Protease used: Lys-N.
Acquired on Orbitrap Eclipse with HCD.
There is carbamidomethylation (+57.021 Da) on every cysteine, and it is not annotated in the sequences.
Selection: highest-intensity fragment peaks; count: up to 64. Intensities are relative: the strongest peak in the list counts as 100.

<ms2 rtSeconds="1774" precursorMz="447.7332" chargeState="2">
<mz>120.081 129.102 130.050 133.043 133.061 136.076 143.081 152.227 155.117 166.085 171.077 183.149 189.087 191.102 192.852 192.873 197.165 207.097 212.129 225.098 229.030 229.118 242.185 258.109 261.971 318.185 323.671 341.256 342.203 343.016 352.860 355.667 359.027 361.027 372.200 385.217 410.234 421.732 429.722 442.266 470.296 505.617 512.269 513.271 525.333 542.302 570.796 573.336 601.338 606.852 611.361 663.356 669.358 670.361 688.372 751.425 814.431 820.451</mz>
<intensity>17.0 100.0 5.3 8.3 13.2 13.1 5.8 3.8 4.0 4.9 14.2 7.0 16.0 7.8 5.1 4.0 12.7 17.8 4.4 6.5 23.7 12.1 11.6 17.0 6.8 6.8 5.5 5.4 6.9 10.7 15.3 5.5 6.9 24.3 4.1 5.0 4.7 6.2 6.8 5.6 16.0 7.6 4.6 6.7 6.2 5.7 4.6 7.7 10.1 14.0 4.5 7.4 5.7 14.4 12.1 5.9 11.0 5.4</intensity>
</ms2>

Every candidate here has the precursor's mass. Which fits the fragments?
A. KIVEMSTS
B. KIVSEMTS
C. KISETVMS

Candidate A.

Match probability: 0.99
What each peak is: {"y_2-H2O": 189.09, "y_2": 207.10, "b_2": 242.19, "b_3": 341.26, "b_4": 470.30, "b_5": 601.34, "b_6-H2O": 670.36, "b_6": 688.37}